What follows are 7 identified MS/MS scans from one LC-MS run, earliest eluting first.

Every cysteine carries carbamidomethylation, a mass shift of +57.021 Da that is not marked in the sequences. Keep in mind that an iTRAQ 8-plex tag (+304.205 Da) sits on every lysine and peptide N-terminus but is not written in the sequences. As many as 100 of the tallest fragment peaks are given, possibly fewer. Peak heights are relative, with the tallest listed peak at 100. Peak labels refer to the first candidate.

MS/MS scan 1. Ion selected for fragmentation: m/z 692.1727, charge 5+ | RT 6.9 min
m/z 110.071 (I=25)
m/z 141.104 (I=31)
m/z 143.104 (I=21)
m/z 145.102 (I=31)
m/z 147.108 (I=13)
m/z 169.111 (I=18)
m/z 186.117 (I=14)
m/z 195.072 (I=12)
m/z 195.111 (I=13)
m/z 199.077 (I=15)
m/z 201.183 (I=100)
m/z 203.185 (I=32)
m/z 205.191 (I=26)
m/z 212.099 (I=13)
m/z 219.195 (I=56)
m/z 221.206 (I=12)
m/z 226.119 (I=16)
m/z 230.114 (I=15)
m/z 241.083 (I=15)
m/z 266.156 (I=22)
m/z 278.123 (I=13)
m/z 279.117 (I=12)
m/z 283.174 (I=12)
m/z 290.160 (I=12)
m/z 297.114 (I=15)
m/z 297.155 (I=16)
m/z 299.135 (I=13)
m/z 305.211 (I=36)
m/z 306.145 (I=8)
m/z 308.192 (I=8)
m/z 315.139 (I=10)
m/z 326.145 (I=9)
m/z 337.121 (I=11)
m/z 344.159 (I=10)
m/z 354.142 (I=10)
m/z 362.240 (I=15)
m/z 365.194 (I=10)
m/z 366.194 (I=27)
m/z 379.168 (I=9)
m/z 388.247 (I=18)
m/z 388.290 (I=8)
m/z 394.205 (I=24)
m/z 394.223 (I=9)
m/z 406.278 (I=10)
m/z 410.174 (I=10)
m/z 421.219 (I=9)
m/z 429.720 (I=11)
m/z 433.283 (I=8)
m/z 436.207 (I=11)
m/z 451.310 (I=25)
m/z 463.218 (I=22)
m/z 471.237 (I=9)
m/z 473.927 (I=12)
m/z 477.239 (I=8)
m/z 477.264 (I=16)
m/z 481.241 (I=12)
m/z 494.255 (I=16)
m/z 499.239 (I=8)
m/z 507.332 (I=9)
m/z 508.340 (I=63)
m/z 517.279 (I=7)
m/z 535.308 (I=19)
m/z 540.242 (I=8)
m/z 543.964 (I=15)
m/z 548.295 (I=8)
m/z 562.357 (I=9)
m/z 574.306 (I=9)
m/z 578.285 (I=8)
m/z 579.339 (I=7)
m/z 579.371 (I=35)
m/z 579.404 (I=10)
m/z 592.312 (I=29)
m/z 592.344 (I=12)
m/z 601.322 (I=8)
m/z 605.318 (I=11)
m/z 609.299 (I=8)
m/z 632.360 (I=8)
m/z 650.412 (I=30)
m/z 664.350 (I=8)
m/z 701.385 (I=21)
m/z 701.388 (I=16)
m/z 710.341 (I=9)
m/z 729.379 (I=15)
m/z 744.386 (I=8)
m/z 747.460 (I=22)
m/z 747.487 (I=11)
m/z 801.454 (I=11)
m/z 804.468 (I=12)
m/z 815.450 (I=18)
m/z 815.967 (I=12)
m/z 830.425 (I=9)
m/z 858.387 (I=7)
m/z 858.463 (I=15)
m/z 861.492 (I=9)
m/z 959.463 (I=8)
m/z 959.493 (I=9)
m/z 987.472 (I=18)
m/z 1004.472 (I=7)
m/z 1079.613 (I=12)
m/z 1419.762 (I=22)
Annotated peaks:
  451.310 y1 +K
  508.340 y2 +G
  579.371 y3 +A
  650.412 y4 +A
  747.460 y5 +P
  535.308 b2 +TE
  729.379 b4 +GH
  365.194 b4^2
  429.720 b5^2 +E
  987.472 b6 +E
  1419.762 b7 +K
  473.927 b7^3
  815.450 b9^2 +PL
  543.964 b9^3
  632.360 b12^3 +PPA
  562.357 y3-17
  601.322 y10-18^2
  574.306 b3-18
  701.385 b7-18^2
  959.463 a6
  226.119 int. GPA
  297.155 int. PAQ
  394.205 int. PPAQ
  481.241 int. PPAQS
  609.299 int. PPAQSQ
  110.071 imm H
  305.211 whole tag
Proposed sequence: TEGHEEKPLPPAQSQTQEGGPAAGK - very strong, 99%

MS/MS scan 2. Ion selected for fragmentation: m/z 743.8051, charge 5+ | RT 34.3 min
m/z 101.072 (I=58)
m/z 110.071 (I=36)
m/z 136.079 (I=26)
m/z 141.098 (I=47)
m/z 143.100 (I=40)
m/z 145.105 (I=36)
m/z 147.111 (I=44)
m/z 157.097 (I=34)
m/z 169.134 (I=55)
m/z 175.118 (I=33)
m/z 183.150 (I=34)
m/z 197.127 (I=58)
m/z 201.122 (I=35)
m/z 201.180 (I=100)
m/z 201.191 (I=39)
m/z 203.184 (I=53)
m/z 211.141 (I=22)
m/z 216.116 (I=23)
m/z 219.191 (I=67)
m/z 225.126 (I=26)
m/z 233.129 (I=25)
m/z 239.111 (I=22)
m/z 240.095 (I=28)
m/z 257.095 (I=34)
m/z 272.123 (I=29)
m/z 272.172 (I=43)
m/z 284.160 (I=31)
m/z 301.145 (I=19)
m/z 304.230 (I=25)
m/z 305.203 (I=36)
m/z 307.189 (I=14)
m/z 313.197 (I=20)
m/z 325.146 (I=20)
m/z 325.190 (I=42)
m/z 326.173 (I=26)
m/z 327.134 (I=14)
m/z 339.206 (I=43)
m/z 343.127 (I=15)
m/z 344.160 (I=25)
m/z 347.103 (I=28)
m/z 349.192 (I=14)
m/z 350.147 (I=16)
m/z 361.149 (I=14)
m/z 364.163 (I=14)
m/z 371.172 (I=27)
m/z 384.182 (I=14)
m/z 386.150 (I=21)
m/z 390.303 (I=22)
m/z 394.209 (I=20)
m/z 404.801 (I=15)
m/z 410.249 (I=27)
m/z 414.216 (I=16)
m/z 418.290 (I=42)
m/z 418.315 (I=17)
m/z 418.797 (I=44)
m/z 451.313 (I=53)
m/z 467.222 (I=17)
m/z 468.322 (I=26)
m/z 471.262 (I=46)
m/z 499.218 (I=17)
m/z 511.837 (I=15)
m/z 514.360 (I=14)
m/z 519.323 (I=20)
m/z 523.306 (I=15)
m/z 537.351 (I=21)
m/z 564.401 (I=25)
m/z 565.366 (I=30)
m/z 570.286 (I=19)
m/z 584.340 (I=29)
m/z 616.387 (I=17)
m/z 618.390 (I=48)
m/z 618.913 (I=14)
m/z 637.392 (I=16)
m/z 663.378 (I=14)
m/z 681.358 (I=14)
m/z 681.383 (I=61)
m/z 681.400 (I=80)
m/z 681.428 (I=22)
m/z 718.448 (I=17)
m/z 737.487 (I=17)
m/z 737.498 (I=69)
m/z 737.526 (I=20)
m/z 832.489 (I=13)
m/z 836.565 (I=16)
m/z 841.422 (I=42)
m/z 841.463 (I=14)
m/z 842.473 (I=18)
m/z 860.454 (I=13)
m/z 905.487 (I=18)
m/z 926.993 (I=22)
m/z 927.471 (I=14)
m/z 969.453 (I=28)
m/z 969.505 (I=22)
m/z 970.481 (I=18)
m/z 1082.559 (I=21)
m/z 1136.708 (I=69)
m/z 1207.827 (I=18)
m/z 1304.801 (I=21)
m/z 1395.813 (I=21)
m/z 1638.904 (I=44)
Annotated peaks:
  175.118 y1 +R
  272.172 y2 +P
  471.262 y4 +QA
  584.340 y5 +L
  681.400 y6 +P
  841.422 y7 +C
  969.505 y8 +Q
  1082.559 y9 +L
  737.526 b1 +K
  836.565 b2 +V
  418.797 b2^2
  468.322 b3^2 +V
  511.837 b4^2 +S
  1136.708 b5 +N
  618.390 b6^2 +V
  1395.813 b7 +C
  1638.904 b10 +EGG
  926.993 b12^2 +VD
  326.173 y3-17
  284.160 y5-17^2
  272.123 int. GVD
  301.145 int. VSN
  371.172 int. CPL
Proposed sequence: KVVSNVCEGGVDLQQSPVQLQCPLQAPR - very strong, 99%

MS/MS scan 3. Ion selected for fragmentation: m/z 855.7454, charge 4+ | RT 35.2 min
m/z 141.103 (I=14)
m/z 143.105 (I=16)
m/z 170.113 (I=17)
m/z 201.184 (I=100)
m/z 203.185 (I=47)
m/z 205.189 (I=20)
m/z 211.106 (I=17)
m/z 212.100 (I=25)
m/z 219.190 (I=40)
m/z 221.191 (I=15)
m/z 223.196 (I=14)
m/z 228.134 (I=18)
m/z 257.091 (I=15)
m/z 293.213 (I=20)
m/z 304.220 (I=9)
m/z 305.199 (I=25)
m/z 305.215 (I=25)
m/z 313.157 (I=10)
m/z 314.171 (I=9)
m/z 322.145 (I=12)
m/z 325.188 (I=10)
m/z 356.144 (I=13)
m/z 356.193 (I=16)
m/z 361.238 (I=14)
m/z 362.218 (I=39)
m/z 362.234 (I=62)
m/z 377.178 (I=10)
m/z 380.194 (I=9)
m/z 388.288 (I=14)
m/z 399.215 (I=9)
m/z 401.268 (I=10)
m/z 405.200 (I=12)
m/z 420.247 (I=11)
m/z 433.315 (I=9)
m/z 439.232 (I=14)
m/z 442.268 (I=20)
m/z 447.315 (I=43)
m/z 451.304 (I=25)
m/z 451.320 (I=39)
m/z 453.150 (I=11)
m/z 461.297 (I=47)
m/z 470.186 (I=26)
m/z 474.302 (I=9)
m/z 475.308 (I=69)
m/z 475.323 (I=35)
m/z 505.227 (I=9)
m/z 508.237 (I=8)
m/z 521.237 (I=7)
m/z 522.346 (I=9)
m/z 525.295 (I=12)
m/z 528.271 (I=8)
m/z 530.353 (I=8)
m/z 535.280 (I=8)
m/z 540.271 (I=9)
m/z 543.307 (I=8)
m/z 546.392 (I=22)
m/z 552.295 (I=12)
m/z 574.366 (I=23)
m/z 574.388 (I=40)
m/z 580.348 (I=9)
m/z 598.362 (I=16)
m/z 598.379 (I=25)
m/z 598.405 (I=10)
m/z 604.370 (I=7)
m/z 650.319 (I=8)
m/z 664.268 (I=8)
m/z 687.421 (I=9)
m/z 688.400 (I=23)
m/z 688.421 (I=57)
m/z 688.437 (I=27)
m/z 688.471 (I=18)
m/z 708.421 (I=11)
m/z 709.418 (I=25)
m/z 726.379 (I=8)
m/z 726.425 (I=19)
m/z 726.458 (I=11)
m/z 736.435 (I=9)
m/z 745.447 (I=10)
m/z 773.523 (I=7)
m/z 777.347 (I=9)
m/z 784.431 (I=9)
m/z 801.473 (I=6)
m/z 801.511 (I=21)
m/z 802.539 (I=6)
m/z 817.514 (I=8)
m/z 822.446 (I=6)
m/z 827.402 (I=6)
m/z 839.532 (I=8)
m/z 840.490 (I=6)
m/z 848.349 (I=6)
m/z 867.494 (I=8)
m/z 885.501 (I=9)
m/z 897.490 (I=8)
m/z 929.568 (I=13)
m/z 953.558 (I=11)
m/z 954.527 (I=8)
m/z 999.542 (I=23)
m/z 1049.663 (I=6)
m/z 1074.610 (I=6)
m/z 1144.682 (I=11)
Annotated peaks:
  451.320 y1 +K
  598.379 y2 +F
  726.458 y3 +Q
  839.532 y4 +I
  953.558 y5 +N
  362.234 b1 +G
  475.323 b2 +L
  574.388 b3 +V
  688.437 b4 +N
  801.511 b5 +L
  929.568 b6 +Q
  1144.682 b9 +SGA
  709.418 y3-17
  447.315 a2
  546.392 a3
  773.523 a5
  325.188 int. PNL
  356.144 int. PEE
  356.193 int. NLQ
  439.232 int. NPNL
  470.186 int. PEEN
  885.501 int. PKPEE
  999.542 int. PKPEEN
  305.215 whole tag
Proposed sequence: GLVNLQSGAPKPEENPNLNIQFK - very strong, 99%

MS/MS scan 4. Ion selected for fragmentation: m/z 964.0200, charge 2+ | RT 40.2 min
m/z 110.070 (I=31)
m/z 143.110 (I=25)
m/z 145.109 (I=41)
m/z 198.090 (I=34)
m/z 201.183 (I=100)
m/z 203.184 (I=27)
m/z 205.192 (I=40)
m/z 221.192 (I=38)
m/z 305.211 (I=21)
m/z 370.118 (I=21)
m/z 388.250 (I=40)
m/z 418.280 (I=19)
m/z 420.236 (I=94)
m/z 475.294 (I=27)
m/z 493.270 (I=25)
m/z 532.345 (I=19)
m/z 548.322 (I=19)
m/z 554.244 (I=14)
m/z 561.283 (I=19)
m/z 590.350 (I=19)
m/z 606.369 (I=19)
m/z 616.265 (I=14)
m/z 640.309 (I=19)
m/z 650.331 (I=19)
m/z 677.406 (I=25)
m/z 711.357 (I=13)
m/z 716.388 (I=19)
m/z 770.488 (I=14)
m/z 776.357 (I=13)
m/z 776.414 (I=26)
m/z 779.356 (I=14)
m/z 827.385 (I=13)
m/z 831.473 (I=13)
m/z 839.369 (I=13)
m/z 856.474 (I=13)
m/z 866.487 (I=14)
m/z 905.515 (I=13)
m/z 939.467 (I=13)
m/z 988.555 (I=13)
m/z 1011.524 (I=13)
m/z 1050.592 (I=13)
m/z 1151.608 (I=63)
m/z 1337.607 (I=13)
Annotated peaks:
  420.236 b1 +D
  590.350 b3 +LG
  776.414 b5 +AD
  939.467 b6 +Y
  1151.608 b8 +VL
  305.211 whole tag
Proposed sequence: DLGADYVLTEEELR - strong, 90%

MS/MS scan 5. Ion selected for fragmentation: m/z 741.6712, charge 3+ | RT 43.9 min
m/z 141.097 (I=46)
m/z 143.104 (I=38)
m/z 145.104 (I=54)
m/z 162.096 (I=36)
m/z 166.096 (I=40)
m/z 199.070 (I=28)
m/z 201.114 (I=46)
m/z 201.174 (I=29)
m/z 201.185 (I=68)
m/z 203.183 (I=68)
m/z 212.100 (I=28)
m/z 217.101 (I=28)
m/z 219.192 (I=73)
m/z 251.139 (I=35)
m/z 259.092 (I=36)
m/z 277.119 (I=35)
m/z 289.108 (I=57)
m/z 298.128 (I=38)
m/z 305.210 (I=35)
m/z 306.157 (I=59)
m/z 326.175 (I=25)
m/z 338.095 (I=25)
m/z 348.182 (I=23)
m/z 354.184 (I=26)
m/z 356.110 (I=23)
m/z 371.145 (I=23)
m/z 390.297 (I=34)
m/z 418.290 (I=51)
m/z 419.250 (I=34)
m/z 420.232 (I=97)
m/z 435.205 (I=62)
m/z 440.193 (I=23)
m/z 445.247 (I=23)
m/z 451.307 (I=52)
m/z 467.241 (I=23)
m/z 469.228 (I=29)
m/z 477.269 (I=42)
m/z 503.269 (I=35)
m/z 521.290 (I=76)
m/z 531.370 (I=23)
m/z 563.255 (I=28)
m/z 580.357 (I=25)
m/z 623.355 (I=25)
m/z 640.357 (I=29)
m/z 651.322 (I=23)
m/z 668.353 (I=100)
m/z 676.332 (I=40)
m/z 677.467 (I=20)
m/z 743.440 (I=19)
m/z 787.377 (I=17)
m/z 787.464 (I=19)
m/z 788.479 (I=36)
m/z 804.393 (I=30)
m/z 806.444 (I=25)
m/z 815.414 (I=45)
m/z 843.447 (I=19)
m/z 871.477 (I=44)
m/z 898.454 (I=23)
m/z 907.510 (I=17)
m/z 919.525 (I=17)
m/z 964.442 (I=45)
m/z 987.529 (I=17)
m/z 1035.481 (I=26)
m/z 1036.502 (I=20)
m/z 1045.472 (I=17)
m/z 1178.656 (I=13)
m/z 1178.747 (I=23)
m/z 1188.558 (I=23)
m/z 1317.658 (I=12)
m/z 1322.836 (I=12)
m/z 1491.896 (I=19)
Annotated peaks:
  306.157 y2 +MR
  435.205 y3 +E
  563.255 y4 +Q
  676.332 y5 +L
  804.393 y6 +Q
  964.442 y7 +C
  1035.481 y8 +A
  420.232 b1 +D
  521.290 b2 +T
  668.353 b3 +F
  815.414 b4 +F
  1188.558 b7 +EED
  787.377 y6-17
  503.269 b2-18
  640.357 a3
  305.210 whole tag
Proposed sequence: DTFFEEDACQLQEMR - very strong, 99%

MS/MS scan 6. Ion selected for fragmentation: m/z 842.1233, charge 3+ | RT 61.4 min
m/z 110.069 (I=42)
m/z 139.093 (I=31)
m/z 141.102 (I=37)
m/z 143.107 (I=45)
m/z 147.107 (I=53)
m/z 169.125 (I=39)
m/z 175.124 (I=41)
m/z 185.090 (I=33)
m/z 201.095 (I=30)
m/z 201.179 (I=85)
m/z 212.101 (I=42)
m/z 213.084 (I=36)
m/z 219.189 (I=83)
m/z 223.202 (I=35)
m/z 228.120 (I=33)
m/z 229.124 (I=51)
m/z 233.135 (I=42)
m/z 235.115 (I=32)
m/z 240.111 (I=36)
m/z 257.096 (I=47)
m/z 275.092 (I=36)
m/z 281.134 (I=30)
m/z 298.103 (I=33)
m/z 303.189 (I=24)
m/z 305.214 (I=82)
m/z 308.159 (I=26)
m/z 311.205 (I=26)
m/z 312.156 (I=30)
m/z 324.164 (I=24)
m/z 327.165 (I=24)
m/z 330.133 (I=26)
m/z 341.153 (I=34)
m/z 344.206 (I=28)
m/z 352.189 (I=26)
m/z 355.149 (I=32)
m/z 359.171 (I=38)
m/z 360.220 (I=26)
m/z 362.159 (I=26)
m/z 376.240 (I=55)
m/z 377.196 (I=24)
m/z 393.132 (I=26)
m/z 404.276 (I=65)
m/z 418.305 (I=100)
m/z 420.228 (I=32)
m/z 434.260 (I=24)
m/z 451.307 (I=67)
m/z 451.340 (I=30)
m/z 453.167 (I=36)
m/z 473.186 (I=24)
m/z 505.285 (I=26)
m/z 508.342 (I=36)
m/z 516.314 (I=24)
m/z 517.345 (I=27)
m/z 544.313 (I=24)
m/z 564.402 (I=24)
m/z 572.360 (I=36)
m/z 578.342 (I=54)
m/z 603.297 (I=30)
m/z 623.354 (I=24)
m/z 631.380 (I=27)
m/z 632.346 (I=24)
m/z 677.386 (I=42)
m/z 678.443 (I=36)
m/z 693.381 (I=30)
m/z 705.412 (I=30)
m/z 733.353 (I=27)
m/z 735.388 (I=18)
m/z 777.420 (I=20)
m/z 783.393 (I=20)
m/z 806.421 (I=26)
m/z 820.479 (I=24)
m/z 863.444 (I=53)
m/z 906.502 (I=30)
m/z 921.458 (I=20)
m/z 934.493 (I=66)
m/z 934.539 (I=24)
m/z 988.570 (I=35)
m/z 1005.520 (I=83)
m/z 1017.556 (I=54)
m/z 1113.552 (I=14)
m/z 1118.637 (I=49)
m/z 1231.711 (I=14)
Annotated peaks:
  564.402 y2 +LK
  678.443 y3 +N
  418.305 b1 +L
  677.386 b3 +CV
  863.444 b5 +EG
  934.493 b6 +A
  1005.520 b7 +A
  1118.637 b8 +L
  1231.711 b9 +I
  1113.552 y6-17
  906.502 a6
  305.214 whole tag
Proposed sequence: LCVEGAALIYEYCNLK - very strong, 99%

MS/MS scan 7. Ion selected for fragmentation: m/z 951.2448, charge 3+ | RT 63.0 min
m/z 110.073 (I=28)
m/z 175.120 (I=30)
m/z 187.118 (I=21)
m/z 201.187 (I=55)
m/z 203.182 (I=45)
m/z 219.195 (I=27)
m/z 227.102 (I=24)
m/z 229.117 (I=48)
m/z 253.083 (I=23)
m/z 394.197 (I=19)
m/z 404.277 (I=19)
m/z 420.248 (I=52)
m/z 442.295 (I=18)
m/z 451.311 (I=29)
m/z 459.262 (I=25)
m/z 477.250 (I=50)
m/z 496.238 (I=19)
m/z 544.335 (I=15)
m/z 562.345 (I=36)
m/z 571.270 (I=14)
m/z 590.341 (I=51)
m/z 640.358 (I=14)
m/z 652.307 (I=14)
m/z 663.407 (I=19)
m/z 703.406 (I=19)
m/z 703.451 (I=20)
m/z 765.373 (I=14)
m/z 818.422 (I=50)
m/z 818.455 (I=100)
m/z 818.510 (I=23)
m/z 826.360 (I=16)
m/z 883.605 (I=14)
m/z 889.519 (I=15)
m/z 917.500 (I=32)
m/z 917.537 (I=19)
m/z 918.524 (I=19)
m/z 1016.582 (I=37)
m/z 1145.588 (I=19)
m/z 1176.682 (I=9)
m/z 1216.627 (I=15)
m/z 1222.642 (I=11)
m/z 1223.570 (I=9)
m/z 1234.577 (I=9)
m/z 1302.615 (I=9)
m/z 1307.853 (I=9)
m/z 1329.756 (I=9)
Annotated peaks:
  451.311 y1 +K
  883.605 y2 +K
  1307.853 y6
  818.510 y9^2 +LQS
  477.250 b2 +DG
  590.341 b3 +L
  818.455 b5 +LD
  917.537 b6 +V
  1016.582 b7 +V
  1329.756 b10 +EAL
  562.345 a3
  889.519 a6
Proposed sequence: DGLLDVVEALQSPLVDKK - very strong, 99%

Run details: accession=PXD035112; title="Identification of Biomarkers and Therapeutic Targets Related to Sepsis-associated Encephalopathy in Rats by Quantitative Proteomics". The sample originates from Rattus norvegicus. Experimental condition: strain: Sprague-Dawley; material: whole brain tissue; time: 24 h after surgery; mixed groups: cecal ligation and puncture sepsis and sham surgery. Digest: trypsin. Recorded on TripleTOF 5600.